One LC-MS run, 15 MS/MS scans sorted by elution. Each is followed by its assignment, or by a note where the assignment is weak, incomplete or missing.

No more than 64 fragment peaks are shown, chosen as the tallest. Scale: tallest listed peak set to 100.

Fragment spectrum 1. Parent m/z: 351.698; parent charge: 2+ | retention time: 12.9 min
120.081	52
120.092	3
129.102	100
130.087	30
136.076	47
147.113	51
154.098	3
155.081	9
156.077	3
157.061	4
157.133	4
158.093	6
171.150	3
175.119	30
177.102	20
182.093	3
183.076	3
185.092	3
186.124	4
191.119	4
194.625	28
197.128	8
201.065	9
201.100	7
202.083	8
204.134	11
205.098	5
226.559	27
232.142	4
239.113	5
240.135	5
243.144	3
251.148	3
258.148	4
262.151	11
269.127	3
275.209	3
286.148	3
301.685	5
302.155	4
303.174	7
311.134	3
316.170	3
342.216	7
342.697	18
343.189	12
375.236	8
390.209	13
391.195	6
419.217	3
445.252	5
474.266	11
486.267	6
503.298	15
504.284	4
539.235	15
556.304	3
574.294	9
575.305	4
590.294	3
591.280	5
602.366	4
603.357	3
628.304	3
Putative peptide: KVGDAGR (tentative, 40%); alternatively none of these (tentative, 60%)
Annotation: y1-NH3 158.09, y1 175.12, y2 232.14, y3-NH3 286.15, y3 303.17, p-H2O²⁺ 342.70, p-NH3²⁺ 343.19, y6 574.29

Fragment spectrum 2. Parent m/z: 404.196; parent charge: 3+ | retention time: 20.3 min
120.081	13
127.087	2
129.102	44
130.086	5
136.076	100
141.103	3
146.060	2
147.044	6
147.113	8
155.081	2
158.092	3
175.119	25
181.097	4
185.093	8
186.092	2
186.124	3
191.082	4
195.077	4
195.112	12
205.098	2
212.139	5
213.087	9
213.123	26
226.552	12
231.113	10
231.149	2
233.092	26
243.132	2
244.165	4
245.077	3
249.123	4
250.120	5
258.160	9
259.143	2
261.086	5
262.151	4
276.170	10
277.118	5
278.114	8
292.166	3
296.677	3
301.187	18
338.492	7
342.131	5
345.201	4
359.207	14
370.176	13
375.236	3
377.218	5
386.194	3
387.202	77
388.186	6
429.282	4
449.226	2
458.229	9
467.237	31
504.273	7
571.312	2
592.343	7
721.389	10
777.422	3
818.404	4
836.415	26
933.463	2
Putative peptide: YNPDEYKGPK (firm, 99%)
Specificity: one end was not made by the enzyme
Stretches of unproven order: Y1-N2
Annotation: y1-H2O 129.10, y1-NH3 130.09, imm Y 136.08, y1 147.11, y2 244.17, a2 250.12, b2-NH3 261.09, b2 278.11, y5²⁺ 296.68, y3 301.19, int PDE 342.13, y4 429.28, y8-H2O²⁺ 458.23, y8²⁺ 467.24, y5 592.34, y6 721.39, y7-H2O 818.40, y7 836.42, y8 933.46

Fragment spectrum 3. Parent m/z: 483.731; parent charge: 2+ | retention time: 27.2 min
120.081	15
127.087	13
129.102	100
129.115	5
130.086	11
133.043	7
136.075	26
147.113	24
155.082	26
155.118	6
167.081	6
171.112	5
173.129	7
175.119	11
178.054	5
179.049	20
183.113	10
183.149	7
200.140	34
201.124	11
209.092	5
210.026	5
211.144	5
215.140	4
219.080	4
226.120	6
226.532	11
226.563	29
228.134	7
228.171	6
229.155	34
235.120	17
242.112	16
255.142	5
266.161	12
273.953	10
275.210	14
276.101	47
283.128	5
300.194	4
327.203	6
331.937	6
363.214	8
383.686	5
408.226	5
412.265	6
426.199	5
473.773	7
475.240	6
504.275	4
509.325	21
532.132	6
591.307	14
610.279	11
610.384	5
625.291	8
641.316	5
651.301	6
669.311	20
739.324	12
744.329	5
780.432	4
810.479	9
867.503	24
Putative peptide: NLESDNFK (fair, 65%); alternatively none of these (speculative, 35%)
Annotation: imm F 120.08, y1-H2O 129.10, y1-NH3 130.09, y1 147.11, a2 200.14, b2 228.13, y3 408.23, b4-H2O 426.20, y5 610.28, y6 739.32

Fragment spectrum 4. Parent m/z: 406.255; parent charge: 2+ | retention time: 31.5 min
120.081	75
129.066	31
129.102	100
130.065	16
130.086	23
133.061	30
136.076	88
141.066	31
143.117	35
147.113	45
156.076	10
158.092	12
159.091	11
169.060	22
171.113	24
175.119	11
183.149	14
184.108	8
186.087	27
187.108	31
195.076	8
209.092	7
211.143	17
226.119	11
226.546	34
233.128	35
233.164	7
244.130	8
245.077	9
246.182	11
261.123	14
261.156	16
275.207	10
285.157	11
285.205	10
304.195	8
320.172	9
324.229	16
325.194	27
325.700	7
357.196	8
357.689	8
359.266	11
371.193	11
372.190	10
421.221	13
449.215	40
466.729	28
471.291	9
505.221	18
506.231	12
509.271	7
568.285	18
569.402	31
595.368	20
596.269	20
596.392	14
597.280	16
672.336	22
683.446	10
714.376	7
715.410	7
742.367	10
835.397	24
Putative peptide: GANPILVK (fair, 70%); alternatively none of these (speculative, 30%)
Annotation: b2 129.07, y1-H2O 129.10, y1-NH3 130.09, y1 147.11, y2 246.18, y5²⁺ 285.21, y3 359.27, y5 569.40, y6 683.45

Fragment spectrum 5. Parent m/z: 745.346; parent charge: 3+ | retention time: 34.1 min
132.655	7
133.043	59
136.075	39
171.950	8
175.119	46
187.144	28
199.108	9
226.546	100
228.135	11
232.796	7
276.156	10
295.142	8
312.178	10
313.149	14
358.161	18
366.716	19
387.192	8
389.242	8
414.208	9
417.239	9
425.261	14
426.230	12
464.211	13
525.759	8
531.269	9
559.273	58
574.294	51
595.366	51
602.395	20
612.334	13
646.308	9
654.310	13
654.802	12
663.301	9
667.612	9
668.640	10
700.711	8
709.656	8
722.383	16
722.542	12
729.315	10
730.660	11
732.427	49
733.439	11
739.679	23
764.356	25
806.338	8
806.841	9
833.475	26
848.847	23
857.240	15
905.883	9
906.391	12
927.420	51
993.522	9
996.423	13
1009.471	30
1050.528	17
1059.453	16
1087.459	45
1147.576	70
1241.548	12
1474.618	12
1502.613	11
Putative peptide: TEREFTYC(+57.02)PGC(+57.02)THGIIHR (firm, 99%)
Specificity: one end was not made by the enzyme
Stretches of unproven order: T1-R3, E4-F5
Annotation: imm C(cam) 133.04, imm Y 136.08, y1 175.12, y2 312.18, y6²⁺ 366.72, b3 387.19, y7²⁺ 417.24, y3 425.26, b7²⁺ 464.21, y9²⁺ 525.76, y10²⁺ 574.29, y5 595.37, y11²⁺ 654.31, b5 663.30, y6 732.43, p-NH3³⁺ 739.68, b6 764.36, y7 833.48, b14²⁺ 848.85, b7 927.42, y8 993.52, y9 1050.53, a8 1059.45, b8 1087.46, y10 1147.58, a12 1474.62, b12 1502.61

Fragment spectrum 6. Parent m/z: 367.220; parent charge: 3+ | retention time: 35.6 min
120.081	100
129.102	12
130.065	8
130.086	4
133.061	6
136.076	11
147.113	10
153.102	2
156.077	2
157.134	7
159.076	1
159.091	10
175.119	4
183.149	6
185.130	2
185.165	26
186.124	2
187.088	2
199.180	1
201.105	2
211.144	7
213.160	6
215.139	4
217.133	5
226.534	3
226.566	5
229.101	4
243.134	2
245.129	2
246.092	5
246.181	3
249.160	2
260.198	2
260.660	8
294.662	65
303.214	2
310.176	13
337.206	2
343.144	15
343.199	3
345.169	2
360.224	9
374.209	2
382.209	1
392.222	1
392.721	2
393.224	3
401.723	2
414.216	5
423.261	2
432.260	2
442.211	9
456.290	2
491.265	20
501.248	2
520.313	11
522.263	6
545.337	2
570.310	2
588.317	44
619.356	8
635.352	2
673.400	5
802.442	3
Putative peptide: AILEGALEKR (good, 85%); alternatively none of these (speculative, 15%)
Specificity: one end was not made by the enzyme
Stretches of unproven order: A1-I2, G5-A6
Annotation: a2 157.13, y1 175.12, b2 185.13, y2 303.21, y6²⁺ 337.21, y7-H2O²⁺ 392.72, y7²⁺ 401.72, y3 432.26, y4 545.34, y6 673.40, y7 802.44

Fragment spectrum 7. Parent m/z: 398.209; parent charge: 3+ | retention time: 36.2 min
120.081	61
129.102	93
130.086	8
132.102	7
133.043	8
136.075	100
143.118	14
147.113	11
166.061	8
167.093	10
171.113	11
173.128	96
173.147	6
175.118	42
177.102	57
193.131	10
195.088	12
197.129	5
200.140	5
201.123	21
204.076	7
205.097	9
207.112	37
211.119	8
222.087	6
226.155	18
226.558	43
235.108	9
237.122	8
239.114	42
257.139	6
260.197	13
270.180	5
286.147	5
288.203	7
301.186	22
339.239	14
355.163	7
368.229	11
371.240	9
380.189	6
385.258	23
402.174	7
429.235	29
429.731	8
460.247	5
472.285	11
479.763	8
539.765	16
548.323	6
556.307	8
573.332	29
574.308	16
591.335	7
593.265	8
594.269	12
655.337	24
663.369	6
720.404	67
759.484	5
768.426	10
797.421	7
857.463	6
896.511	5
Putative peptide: AYTHFTSPIR (firm, 99%)
Specificity: one end was not made by the enzyme
Stretches of unproven order: A1-Y2
Annotation: imm F 120.08, imm Y 136.08, y1 175.12, y3²⁺ 193.13, a2 207.11, b2 235.11, y2 288.20, y3-NH3 368.23, y3 385.26, int YTH 402.17, y7²⁺ 429.24, y4 472.29, y8²⁺ 479.76, y5-NH3 556.31, y5 573.33, y6 720.40, y7 857.46

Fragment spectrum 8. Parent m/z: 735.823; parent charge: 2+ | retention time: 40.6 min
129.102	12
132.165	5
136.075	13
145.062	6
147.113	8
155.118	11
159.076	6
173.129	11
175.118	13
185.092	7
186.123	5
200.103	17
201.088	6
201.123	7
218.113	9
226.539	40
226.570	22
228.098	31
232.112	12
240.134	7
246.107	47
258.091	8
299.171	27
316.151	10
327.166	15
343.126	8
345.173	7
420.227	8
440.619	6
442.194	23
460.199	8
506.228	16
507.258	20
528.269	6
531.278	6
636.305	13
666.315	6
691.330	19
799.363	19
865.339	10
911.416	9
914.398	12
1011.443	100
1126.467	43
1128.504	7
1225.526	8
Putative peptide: SGTVDPDYESC(+57.02)IK (firm, 99%)
Specificity: one end was not made by the enzyme
Stretches of unproven order: S1-G2, C11-I12
Annotation: y1-H2O 129.10, imm Y 136.08, b2 145.06, y1 147.11, int GT 159.08, int TV-CO 173.13, int TV 201.12, a3 218.11, b3-H2O 228.10, b3 246.11, int TVD 316.15, b4-H2O 327.17, b4 345.17, y3 420.23, b5-H2O 442.19, b5 460.20, y8²⁺ 506.23, y4 507.26, y5 636.31, y6 799.36, y7 914.40, y8 1011.44, y9 1126.47, y10 1225.53

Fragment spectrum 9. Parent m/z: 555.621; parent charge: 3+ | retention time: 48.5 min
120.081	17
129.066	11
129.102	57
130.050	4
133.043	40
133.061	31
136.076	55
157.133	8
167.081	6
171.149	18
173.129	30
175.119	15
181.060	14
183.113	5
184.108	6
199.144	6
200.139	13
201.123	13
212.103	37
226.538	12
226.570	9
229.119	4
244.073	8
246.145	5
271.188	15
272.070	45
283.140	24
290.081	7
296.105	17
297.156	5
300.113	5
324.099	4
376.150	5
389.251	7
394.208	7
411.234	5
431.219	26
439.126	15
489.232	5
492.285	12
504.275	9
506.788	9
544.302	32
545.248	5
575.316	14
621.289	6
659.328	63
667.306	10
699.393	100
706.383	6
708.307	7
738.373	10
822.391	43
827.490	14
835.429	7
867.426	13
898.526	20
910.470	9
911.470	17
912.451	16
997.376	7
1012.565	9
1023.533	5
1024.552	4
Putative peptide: AIKLEGGEEYADTIR (good, 90%)
Specificity: one end was not made by the enzyme
Stretches of unproven order: A1-E8, T13-I14
Annotation: imm Y 136.08, a2 157.13, y1 175.12, y3 389.25, y4 504.28, y5 575.32, y6 738.37, y7 867.43

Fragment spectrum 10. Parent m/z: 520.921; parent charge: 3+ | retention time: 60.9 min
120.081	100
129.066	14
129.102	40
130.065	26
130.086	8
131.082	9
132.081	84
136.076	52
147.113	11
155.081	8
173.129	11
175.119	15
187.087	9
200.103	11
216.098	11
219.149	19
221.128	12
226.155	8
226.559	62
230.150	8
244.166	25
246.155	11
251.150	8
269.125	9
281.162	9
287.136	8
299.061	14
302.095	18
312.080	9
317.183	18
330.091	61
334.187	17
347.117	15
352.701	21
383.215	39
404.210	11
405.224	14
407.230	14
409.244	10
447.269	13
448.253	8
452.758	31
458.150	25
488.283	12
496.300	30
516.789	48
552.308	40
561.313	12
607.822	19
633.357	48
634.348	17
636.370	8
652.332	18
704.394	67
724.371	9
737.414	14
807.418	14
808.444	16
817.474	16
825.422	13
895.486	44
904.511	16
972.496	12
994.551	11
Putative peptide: C(+39.99)WQAGASIAHIHAR (fair, 75%); alternatively none of these (speculative, 25%)
Annotation: y1 175.12, int AGA 200.10, int GAS 216.10, y2 246.16, int AGAS 287.14, a2 302.10, b2-H2O 312.08, y5²⁺ 317.18, b2 330.09, y6²⁺ 352.70, y3 383.22, y7²⁺ 409.24, y8²⁺ 452.76, b3 458.15, y9²⁺ 488.28, y4 496.30, y10²⁺ 516.79, y11²⁺ 552.31, y12-NH3²⁺ 607.82, y5 633.36, y6 704.39, y7 817.47, y8 904.51

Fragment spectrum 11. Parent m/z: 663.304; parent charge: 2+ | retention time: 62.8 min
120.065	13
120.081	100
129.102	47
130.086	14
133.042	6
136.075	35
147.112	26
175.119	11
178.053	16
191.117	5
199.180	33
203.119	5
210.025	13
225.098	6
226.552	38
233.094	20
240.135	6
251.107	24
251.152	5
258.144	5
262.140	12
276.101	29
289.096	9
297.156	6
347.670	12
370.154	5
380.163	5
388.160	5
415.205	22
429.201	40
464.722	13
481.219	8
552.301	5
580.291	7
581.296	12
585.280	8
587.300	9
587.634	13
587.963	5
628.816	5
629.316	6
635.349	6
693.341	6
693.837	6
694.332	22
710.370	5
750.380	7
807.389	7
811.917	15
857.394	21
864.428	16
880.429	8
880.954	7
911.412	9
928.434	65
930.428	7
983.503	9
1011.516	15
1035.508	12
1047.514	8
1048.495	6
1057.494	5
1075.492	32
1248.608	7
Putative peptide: M(+15.99)PVHVNYAFMT (good, 95%)
Specificity: one end was not made by the enzyme
Stretches of unproven order: M1-H4
Annotation: y1 120.07, imm F 120.08, imm Y 136.08, y2-H2O 233.09, y2 251.11, b6²⁺ 347.67, y3-H2O 380.16, b7²⁺ 429.20, b8²⁺ 464.72, b4 481.22, b5 580.29, b6 694.33, b7 857.39, b8-NH3 911.41, b8 928.43, b9-H2O 1057.49, b9 1075.49

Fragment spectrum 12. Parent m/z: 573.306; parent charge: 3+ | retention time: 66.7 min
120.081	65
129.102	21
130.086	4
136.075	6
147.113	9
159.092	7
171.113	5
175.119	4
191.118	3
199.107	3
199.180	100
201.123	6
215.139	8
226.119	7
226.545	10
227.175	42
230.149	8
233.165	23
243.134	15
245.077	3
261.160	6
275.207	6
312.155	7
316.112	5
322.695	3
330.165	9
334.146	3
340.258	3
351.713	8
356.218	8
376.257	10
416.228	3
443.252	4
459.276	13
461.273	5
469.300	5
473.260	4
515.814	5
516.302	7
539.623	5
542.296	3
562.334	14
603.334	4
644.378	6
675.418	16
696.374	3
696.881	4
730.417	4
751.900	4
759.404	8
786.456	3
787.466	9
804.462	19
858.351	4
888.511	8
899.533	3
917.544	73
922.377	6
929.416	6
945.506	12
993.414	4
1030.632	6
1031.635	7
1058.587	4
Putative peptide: TPQWFISVDKNNLR (good, 95%)
Specificity: one end was not made by the enzyme
Stretches of unproven order: S7-V8, K10-L13
Annotation: imm F 120.08, imm W 159.09, a2 171.11, y1 175.12, b2 199.11, y5²⁺ 322.70, y8²⁺ 473.26, y13³⁺ 539.62, y10²⁺ 603.33, y5 644.38, y11²⁺ 696.37, y11²⁺ M+1 696.88, y12-NH3²⁺ 751.90, y6 759.40, y8 945.51, y9 1058.59

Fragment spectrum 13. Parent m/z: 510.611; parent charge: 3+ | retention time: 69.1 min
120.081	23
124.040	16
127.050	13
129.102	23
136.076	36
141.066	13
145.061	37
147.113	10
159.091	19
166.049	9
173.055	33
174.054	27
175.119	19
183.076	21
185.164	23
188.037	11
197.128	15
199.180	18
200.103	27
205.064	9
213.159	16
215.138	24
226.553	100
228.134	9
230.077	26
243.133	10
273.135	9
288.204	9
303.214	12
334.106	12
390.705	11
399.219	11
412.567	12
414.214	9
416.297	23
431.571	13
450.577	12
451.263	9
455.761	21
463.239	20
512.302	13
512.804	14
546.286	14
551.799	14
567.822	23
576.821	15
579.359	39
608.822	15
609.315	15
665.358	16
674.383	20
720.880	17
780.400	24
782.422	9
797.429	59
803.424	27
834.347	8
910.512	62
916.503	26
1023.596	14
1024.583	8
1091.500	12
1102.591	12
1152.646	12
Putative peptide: AQINWLEKELER isolated at M+1 (firm, 99%)
Stretches of unproven order: A1-Q2, E9-E11
Annotation: imm W 159.09, y1 175.12, b2-NH3 183.08, b2 200.10, y4 546.29, y8²⁺ 551.80, y9²⁺ 608.82, y10²⁺ 665.36, y5 674.38, y11-NH3²⁺ 720.88, y6 803.42, y7 916.50, y8 1102.59

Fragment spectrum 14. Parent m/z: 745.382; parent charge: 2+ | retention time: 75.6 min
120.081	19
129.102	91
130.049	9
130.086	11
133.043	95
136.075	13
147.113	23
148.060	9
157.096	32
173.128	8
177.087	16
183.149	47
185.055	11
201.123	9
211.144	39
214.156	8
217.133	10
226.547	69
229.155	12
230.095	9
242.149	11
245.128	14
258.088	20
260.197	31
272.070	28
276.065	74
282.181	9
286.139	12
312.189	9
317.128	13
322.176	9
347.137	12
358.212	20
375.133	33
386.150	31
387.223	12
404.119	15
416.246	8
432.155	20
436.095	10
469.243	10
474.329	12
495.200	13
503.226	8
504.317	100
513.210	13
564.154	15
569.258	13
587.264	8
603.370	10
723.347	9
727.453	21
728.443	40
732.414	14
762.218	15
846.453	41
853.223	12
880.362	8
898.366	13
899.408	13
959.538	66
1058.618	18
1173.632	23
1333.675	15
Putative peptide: GVC(+57.02)DVLNEETILK (firm, 99%)
Specificity: one end was not made by the enzyme
Stretches of unproven order: G1-V2, T10-I11
Annotation: a2 129.10, y1-NH3 130.09, imm C(cam) 133.04, y1 147.11, b2 157.10, y2 260.20, b3 317.13, int VC(+57.02)D 375.13, b4 432.16, y4 474.33, b5-H2O 513.21, y5 603.37, y6 732.41, y7 846.45, y8 959.54, y9 1058.62, y10 1173.63, y11 1333.68

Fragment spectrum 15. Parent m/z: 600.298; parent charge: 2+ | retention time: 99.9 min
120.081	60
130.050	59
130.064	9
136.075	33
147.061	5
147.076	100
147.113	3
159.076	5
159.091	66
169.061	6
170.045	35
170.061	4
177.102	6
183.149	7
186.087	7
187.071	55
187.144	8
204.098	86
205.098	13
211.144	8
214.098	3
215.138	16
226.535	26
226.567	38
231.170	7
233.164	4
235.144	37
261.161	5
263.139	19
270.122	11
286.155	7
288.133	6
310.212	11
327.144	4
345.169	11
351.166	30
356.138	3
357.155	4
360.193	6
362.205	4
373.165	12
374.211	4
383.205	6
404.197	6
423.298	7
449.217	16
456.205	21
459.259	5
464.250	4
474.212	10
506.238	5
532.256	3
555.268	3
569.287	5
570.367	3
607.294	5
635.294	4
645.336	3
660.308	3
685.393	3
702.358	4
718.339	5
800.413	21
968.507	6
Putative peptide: YVWWTIFGQ (firm, 99%)
Specificity: one end was not made by the enzyme
Stretches of unproven order: Y1-V2
Annotation: imm F 120.08, y1-NH3 130.05, imm Y 136.08, y1 147.08, imm W 159.09, int FG-CO 177.10, y2-H2O 186.09, y2-NH3 187.07, int TI-CO 187.14, y2 204.10, int FG 205.10, int TI 215.14, int IF-CO 233.16, a2 235.14, int IF 261.16, b2 263.14, int WT-H2O 270.12, int VW 286.16, int WT 288.13, int WW-CO 345.17, y3 351.17, int TIF 362.21, int WW 373.17, b3 449.22, int WWT-H2O 456.21, y4 464.25, int WWT 474.21, b4 635.29, b5-H2O 718.34

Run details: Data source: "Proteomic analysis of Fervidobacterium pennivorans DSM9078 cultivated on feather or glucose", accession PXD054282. Biological source: Fervidobacterium pennivorans DSM 9078. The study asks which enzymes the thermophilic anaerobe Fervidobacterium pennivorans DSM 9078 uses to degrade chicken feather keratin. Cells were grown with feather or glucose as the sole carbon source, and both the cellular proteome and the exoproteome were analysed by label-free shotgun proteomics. Sample conditions: strain: DSM 9078; genome: CP003260. The sample was digested using trypsin. Acquisition was done on Orbitrap Exploris 480.